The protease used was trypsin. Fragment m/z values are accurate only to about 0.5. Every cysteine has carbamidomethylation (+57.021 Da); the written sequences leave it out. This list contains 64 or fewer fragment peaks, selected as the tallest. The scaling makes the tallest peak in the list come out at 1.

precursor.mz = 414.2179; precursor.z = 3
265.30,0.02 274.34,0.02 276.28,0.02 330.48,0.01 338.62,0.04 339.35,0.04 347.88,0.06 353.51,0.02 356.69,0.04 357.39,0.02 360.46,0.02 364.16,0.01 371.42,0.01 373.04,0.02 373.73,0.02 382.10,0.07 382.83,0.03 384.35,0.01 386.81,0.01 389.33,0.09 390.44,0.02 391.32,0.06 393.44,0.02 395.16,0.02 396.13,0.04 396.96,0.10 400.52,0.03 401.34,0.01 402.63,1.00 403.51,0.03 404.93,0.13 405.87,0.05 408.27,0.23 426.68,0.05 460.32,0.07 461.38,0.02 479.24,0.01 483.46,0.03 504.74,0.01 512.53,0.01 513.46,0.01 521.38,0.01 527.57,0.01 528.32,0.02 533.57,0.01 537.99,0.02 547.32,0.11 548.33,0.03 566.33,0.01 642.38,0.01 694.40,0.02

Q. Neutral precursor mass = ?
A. The calculation (m/z − 1.00728) × 3 returns 1239.632 Da.

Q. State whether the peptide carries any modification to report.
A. No, there is none to report.

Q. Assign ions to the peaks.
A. y2 276.28, y3 389.33, y4 460.32, y5 547.32, y5^2 274.34, b6 694.40, b6^2 347.88, b7^2 391.32, b9^2 483.46, precursor-H2O^3 408.27, y3 isotope 390.44, y4 isotope 461.38

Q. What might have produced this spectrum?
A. NHLNSQSALTR
Assignment confidence: confident

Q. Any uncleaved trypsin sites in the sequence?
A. Zero missed sites.

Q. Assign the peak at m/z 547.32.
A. The annotation at m/z 547.32 is y5, which stands for the last 5 residues (SALTR), charge 1+.

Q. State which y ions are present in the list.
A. y2, y3, y4 and y5.